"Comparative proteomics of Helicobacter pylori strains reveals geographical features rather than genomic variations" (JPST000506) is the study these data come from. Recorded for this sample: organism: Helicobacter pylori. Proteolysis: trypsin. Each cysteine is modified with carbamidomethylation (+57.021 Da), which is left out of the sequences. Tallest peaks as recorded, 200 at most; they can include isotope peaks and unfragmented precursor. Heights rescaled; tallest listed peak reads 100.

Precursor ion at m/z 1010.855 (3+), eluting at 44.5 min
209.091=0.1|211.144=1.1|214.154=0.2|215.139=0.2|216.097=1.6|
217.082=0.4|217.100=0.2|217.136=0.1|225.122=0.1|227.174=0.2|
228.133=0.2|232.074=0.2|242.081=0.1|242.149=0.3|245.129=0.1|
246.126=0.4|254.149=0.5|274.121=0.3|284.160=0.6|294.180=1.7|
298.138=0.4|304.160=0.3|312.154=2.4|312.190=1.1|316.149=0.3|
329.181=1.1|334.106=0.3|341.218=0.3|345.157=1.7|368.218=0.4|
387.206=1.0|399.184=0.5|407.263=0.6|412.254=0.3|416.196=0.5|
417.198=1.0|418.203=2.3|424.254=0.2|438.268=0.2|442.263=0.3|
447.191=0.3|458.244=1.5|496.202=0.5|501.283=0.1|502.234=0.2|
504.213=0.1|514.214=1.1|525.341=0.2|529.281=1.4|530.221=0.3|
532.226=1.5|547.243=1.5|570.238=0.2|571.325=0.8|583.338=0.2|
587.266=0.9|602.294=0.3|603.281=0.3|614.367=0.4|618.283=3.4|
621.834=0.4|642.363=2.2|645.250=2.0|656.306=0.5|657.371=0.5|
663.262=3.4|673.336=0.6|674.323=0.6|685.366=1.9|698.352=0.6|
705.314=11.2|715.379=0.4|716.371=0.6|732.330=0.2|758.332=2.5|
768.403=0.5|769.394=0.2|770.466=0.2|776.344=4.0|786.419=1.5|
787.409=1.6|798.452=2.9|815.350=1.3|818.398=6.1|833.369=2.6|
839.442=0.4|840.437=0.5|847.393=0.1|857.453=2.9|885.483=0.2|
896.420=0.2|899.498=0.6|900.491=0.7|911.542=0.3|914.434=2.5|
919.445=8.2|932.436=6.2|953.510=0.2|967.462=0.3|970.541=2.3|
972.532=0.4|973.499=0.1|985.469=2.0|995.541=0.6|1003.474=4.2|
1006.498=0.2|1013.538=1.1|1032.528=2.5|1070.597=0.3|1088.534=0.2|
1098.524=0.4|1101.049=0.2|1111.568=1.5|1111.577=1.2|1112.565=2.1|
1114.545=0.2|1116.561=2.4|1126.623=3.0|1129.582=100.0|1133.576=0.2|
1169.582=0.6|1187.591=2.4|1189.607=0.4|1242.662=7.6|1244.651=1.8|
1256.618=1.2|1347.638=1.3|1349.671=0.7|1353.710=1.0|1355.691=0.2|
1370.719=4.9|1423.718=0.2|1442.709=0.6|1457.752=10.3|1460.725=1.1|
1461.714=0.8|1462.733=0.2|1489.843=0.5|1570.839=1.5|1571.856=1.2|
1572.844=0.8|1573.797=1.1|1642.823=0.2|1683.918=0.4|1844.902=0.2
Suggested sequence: DTLSDMLGVALACLISQIPLTLSAENER (confidence 50%); DTLSDMLGVALACLISQIPLTISAENER (confidence 50%)
The sequence fits with Ile and with Leu.
Peak identities, taking the likeliest candidate: 304.160 (y2); 418.203 (y3); 547.243 (y4); 618.283 (y5); 705.314 (y6); 818.398 (y7); 919.445 (y8); 1032.528 (y9); 1129.582 (y10); 1242.662 (y11); 621.834 (y11++); 1370.719 (y12); 1457.752 (y13); 1570.839 (y14); 1683.918 (y15); 217.082 (b2); 417.198 (b4); 532.226 (b5); 663.262 (b6); 776.344 (b7); 833.369 (b8); 932.436 (b9); 1003.474 (b10); 1116.561 (b11); 1187.591 (b12); 1347.638 (b13); 1460.725 (b14); 1573.797 (b15); 530.221 (y4-NH3); 1111.577 (y10-H2O); 1112.565 (y10-NH3); 1353.710 (y12-NH3); 312.154 (b3-H2O); 399.184 (b4-H2O); 514.214 (b5-H2O); 645.250 (b6-H2O); 758.332 (b7-H2O); 815.350 (b8-H2O); 914.434 (b9-H2O); 985.469 (b10-H2O); 1169.582 (b12-H2O); 1442.709 (b14-H2O); 1642.823 (b16-H2O); 211.144 (int IP); 214.154 (int QI-CO); 215.139 (int TL); 216.097 (int SQ); 227.174 (int LI); 228.133 (int GVA); 232.074 (int AC); 242.149 (int QI); 246.126 (int CL-CO); 274.121 (int CL); 294.180 (int PLT-H2O); 298.138 (int LSD-H2O); 312.190 (int PLT); 316.149 (int LSD); 329.181 (int ISQ); 334.106 (int SDM); 341.218 (int LGVA); 345.157 (int LAC); 387.206 (int CLI); 416.196 (int ALAC); 442.263 (int LISQ); 447.191 (int LSDM); 458.244 (int LACL); 217.100 (int SQ isotope); 1571.856 (y14 isotope)